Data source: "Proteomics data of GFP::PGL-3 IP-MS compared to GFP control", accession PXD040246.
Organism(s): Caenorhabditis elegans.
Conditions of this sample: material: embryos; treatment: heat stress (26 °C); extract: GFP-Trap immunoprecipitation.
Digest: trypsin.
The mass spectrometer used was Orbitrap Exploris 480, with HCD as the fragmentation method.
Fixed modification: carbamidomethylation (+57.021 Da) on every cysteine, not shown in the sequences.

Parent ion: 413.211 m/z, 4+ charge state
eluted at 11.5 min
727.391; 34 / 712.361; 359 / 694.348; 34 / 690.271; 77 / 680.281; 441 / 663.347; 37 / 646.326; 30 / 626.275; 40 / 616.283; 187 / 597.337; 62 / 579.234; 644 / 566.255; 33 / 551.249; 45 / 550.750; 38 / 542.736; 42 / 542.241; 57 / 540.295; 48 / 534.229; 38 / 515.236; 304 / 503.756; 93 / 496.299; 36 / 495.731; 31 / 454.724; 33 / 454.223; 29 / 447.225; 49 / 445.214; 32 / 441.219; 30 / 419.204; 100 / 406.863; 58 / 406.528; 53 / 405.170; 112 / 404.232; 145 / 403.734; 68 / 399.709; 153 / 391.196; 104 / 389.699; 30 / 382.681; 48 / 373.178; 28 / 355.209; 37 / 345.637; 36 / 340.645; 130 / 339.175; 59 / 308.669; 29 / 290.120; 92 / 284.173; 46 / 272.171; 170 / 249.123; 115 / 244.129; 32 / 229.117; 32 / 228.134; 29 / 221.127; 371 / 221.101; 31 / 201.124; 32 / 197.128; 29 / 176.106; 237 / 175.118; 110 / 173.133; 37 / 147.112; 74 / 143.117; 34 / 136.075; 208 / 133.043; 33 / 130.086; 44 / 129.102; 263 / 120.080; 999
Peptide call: TEKDGIVETHVEHR [90%]
Elemental formula: C69H112N22O25
Share of listed intensity explained: 7%
Bond coverage: 8 of 13
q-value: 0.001
Taxon: Caenorhabditis elegans
Measured neutral mass: 1648.815 Da
Stretches of unproven order: T1-K3, D4-I6, E12-H13
Explained peaks:
mz,ion
175.118,y1
339.175,y5^2
389.699,y6^2
441.219,y3
445.214,y7-H2O^2
454.223,y7^2
454.724,y7^2 iso1
503.756,y8^2
540.295,y4
646.326,y11^2